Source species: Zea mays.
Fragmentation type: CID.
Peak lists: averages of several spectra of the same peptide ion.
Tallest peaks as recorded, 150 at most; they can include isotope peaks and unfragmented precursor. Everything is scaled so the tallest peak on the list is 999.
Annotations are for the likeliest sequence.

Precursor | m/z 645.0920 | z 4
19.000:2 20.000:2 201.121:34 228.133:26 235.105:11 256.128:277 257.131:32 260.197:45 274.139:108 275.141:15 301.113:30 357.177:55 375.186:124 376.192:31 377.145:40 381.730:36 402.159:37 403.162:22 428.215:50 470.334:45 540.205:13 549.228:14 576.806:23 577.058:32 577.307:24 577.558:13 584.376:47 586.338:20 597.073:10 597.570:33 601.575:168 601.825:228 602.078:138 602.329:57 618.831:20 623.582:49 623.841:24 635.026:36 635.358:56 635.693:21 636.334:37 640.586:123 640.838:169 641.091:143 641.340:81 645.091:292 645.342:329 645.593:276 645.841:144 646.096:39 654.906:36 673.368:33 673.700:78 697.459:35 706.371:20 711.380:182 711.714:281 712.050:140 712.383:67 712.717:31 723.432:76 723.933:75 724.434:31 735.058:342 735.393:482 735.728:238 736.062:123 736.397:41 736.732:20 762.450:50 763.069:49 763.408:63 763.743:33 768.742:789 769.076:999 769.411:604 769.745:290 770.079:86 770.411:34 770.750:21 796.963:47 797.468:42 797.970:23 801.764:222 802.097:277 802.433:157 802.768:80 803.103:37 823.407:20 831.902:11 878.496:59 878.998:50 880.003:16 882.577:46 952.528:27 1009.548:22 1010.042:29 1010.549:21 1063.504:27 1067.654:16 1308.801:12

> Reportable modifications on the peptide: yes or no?
No, none.

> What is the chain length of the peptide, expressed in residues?
The peptide has 24 residues.

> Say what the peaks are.
260.197	y2
470.334	y4
584.376	y5
697.459	y6
882.577	y8
1067.654	y10
1308.801	y13
654.906	y13 2+
723.432	y14 2+
796.963	y15 2+
878.496	y16 2+
635.026	y17 3+
1009.548	y18 2+
673.368	y18 3+
711.380	y19 3+
735.058	y20 3+
768.742	y21 3+
576.806	y21 4+
801.764	y22 3+
601.575	y22 4+
274.139	b3
375.186	b4
256.128	b3-H2O
357.177	b4-H2O
428.215	b5-H2O
640.586	precursor-H2O 4+
640.838	precursor-NH3 4+
645.091	precursor 4+
201.121	internal-VT
228.133	internal-IN
301.113	internal-AND
377.145	internal-NDF
402.159	internal-TAND
540.205	internal-NDFY
257.131	b3-H2O iso1
275.141	b3 iso1
376.192	b4 iso1
403.162	internal-TAND iso1
577.058	y21 4+ iso1
577.307	y21 4+ iso2
577.558	y21 4+ iso3
601.825	y22 4+ iso1
602.078	y22 4+ iso2
602.329	y22 4+ iso3
635.358	y17 3+ iso1
635.693	y17 3+ iso2
641.091	precursor-NH3 4+ iso1
641.340	precursor-NH3 4+ iso2
645.342	precursor 4+ iso1
645.593	precursor 4+ iso2
645.841	precursor 4+ iso3
673.700	y18 3+ iso1
711.714	y19 3+ iso1
712.050	y19 3+ iso2
712.383	y19 3+ iso3
723.933	y14 2+ iso1
724.434	y14 2+ iso2
735.393	y20 3+ iso1
735.728	y20 3+ iso2
736.062	y20 3+ iso3
769.076	y21 3+ iso1
769.411	y21 3+ iso2
769.745	y21 3+ iso3
797.468	y15 2+ iso1
797.970	y15 2+ iso2
802.097	y22 3+ iso1
802.433	y22 3+ iso2
802.768	y22 3+ iso3
878.998	y16 2+ iso1
1010.042	y18 2+ iso1
1010.549	y18 2+ iso2

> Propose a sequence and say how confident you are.
1. SSVTANDFYFHGLAGQGKINPLIK	firm, 99%